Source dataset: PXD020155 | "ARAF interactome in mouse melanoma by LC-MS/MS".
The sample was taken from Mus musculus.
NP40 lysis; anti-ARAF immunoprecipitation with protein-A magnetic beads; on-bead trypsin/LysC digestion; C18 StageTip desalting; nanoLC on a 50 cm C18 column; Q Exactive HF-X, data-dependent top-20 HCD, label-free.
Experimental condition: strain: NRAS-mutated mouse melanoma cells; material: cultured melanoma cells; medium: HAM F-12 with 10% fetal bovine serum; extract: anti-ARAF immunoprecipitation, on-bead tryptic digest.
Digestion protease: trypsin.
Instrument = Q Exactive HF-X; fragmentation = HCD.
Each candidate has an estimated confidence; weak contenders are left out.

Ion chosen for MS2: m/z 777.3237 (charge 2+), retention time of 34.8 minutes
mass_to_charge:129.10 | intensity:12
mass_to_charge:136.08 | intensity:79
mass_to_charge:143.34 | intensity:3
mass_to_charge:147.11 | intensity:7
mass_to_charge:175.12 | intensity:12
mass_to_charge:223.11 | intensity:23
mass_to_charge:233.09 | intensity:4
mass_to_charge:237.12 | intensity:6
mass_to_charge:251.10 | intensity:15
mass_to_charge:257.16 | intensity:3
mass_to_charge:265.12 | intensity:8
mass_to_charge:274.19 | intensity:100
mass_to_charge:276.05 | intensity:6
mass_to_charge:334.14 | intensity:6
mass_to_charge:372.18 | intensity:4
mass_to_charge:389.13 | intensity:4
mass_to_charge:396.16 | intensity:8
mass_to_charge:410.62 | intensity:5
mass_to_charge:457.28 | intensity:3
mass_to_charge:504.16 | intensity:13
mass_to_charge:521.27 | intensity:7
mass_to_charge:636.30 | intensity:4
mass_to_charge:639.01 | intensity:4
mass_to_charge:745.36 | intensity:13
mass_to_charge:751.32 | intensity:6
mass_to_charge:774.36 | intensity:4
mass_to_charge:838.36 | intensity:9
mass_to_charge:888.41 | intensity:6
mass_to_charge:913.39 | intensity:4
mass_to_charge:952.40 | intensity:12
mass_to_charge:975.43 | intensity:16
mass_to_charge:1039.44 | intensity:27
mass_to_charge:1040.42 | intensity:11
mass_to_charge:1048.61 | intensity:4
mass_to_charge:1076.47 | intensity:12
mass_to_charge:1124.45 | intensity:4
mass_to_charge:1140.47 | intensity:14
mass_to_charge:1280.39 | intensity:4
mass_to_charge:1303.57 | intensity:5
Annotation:
y1-H2O: 129.10
imm Y: 136.08
y1: 147.11
a2: 223.11
b2-H2O: 233.09
internal YT-CO: 237.12
b2: 251.10
internal YT: 265.12
b3-H2O: 396.16
y4-CH4SO: 457.28
y4: 521.27
y5: 636.30
y6: 751.32
y7-CH4SO: 774.36
y7: 838.36
y8-CH4SO: 888.41
y8: 952.40
y9-CH4SO: 975.43
y9: 1039.44
y10: 1140.47
Match: YSYTSNSDDNM(ox)LK, probability 0.99
Modified residues: oxidation on M11 | Precursor error: -1.5 ppm | Share of listed intensity explained: 56% | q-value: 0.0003 | Protein: BTB/POZ domain-containing adapter for CUL3-mediated RhoA degradation protein 3 (Kctd10, Q922M3) | Organism: Mus musculus | Measured neutral mass: 1552.633 Da | Order not fixed by the main ion series: Y1-S2, N10-L12